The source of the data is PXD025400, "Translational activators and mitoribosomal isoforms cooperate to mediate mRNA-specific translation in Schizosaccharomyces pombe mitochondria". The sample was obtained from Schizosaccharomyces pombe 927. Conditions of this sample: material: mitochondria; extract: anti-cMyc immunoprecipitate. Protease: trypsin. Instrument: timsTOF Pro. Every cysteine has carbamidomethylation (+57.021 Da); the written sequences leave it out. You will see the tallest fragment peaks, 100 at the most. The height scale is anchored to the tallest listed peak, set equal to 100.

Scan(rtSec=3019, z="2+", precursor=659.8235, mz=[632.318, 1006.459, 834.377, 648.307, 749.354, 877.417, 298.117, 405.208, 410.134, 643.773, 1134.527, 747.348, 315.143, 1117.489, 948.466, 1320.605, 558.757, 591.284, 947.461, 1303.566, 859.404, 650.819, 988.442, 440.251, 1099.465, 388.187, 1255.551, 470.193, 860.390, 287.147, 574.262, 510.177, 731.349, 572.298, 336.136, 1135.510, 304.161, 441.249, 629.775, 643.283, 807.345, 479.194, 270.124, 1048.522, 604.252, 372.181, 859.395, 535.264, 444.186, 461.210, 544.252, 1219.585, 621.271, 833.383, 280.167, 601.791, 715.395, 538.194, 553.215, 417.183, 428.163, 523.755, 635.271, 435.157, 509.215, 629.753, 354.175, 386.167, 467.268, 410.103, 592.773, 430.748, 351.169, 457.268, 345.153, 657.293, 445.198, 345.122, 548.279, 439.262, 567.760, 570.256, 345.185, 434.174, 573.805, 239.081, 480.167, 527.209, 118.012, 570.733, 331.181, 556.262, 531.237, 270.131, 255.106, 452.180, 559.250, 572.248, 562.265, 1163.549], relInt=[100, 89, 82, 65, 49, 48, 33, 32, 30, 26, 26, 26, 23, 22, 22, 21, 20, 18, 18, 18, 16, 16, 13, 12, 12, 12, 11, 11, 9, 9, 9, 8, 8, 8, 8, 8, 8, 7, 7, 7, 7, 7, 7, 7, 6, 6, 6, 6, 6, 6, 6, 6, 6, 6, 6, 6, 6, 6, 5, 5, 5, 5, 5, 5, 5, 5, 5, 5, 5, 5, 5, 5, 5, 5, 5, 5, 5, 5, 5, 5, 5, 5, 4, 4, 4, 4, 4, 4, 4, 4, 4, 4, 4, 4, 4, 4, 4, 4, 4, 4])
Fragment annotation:
| m/z | ion |
|---|---|
| 535.264 | y4 |
| 632.318 | y5 |
| 747.348 | y6 |
| 834.377 | y7 |
| 947.461 | y8 |
| 1048.522 | y9 |
| 1219.585 | y11 |
| 372.181 | b4 |
| 572.298 | b6 |
| 354.175 | b4-H2O |
| 467.268 | b5-H2O |
| 650.819 | prec-H2O^2+ |
| 345.122 | int PCS |
Likeliest peptide: VGNTLSDPCSLR [0.99]
Mods: only the fixed ones
Theoretical neutral mass: 1317.6347 Da
Share of listed intensity explained: 23%
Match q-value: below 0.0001
Protein match: Golgi apyrase (ynd1, Q9USP2)
Location: 242-253
Order not fixed by the main ion series: G2-N3, C9-R12
Probable second peptide in the scan: WQEQTGWTER [z=2] - y2 304.161, b2 315.143, y3 405.208, b3 444.186, b4 572.248, y4 591.284, y5 648.307, y6 749.354, y7 877.417, y8 1006.459